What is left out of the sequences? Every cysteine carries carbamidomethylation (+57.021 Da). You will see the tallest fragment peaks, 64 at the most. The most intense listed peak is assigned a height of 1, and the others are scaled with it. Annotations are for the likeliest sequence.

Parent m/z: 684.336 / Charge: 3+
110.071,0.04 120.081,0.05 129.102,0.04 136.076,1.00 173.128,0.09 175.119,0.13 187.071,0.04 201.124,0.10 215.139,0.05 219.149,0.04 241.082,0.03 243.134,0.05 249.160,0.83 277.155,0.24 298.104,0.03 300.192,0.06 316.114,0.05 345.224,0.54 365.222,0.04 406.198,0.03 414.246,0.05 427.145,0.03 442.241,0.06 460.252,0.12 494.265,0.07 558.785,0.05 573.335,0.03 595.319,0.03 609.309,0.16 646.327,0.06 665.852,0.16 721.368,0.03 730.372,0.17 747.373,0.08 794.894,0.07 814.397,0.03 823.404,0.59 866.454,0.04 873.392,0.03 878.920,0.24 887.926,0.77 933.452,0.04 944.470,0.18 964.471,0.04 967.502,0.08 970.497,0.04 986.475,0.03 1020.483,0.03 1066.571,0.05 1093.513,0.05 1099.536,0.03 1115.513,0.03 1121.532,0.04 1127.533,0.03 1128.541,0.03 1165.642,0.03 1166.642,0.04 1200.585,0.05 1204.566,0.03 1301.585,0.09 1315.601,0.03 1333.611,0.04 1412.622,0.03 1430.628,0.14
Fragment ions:
imm(Y): 136.076
y1: 175.119
int EG: 187.071
int LT: 215.139
int LE: 243.134
a2: 249.160
b2: 277.155
int EGE-H2O: 298.104
int EGE: 316.114
y3: 345.224
y6++: 365.222
b3: 406.198
y4-H2O: 442.241
y4: 460.252
y8++: 494.265
y9++: 558.785
y10++: 609.309
y11++: 665.852
y12-H2O++: 721.368
y12++: 730.372
y13++: 794.894
y14-H2O++: 814.397
y14++: 823.404
b15-H2O++: 873.392
y15-H2O++: 878.920
y15++: 887.926
y16++: 944.470
y8-NH3: 970.497
y9-NH3: 1099.536
y10-NH3: 1200.585
Candidate sequences:
#1 YLEGEELTEEEIRN(deam)GIR (confidence 0.95)
PTMs: deamidation on N14
Chemical formula: C87H139N23O34
Calculated mass: 2049.9855 Da
Intensity explained: 78%
Bond coverage: 13 of 16
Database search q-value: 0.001
Residues whose order the peaks leave open: I12-R13, G15-I16

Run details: enzyme=trypsin. The spectra come from Orbitrap Exploris 480, and fragmentation was by HCD.